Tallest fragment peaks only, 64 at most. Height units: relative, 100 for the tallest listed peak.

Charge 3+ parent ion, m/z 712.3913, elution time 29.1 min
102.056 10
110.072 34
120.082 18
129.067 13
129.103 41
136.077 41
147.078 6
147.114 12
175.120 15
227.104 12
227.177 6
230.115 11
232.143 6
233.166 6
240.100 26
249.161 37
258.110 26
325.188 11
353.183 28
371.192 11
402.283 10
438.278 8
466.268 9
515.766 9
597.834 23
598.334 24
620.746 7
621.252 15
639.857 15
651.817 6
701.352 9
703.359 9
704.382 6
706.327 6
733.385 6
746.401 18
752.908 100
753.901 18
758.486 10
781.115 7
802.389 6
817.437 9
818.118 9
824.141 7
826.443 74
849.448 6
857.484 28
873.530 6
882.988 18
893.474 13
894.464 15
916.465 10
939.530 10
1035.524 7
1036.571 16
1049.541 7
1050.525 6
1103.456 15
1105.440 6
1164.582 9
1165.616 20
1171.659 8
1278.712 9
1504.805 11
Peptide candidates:
  EQIIFPEIEYDKIDKVR | secure
PTMs: none | Monoisotopic mass: 2134.1310 Da | Share of listed intensity explained: 52% | Bond coverage: 12 of 16 | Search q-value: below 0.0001 | From protein: Large ribosomal subunit protein uL5 (rplE, A0A8S0VVW0) | Position in protein: 134-150 | Species: Acididesulfobacillus acetoxydans
Peak annotations:
102.056 10 a1
110.072 34 ?
120.082 18 Imm-F
129.067 13 ?
129.103 41 ?
136.077 41 Imm-Y
147.078 6 ?
147.114 12 ?
175.120 15 y1
227.104 12 internal-PE
227.177 6 internal-II
230.115 11 a2
232.143 6 ?
233.166 6 ?
240.100 26 b2-H2O
249.161 37 ?
258.110 26 b2
325.188 11 ?
353.183 28 b3-H2O
371.192 11 b3
402.283 10 y3
438.278 8 ?
466.268 9 b4-H2O
515.766 9 ?
597.834 23 ?
598.334 24 ?
620.746 7 ?
621.252 15 ?
639.857 15 y10++
651.817 6 ?
701.352 9 ?
703.359 9 ?
704.382 6 y11++
706.327 6 ?
733.385 6 ?
746.401 18 ?
752.908 100 y12++
753.901 18 ?
758.486 10 y6
781.115 7 ?
802.389 6 ?
817.437 9 y13-H2O++
818.118 9 ?
824.141 7 ?
826.443 74 y13++
849.448 6 ?
857.484 28 ?
873.530 6 y7
882.988 18 y14++
893.474 13 ?
894.464 15 ?
916.465 10 ?
939.530 10 y15++
1035.524 7 ?
1036.571 16 y8
1049.541 7 ?
1050.525 6 ?
1103.456 15 ?
1105.440 6 ?
1164.582 9 ?
1165.616 20 y9
1171.659 8 ?
1278.712 9 y10
1504.805 11 y12

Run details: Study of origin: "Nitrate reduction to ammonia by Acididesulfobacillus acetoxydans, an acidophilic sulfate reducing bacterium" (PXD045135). The sample was prepared from Acididesulfobacillus acetoxydans. Sample conditions: strain: DSM 29876; material: cells; medium: anoxic basal medium with glycerol and yeast extract; time: mid-exponential phase; treatment: nitrate as electron acceptor (20 mM nitrate). Digestion enzyme: trypsin. The measurements used Orbitrap Exploris 480 as the mass spectrometer and HCD for fragmentation.